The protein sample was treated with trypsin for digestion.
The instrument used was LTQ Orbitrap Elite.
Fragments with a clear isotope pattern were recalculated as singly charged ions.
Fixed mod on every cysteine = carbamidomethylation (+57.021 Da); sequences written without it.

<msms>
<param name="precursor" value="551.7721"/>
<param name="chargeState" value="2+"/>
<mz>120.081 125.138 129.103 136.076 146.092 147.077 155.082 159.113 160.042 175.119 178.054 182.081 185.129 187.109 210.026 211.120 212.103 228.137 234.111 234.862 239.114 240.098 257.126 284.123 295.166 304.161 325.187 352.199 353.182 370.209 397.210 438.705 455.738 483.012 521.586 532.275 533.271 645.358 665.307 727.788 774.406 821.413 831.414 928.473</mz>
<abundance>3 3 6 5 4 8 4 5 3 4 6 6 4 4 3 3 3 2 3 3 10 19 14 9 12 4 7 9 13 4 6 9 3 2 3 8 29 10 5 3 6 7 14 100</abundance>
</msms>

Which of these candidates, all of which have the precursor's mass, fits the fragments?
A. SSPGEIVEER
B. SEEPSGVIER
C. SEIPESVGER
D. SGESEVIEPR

Best fit: A

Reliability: confident, 99%
Ion assignments:
m/z 147.077: a2
m/z 155.082: int(PG)
m/z 175.119: y1
m/z 284.123: int(PGE)
m/z 304.161: y2
m/z 397.210: int(PGEI)
m/z 455.738: y8-18(2+)
m/z 532.275: y4
m/z 645.358: y5
m/z 774.406: y6
m/z 831.414: y7
m/z 928.473: y8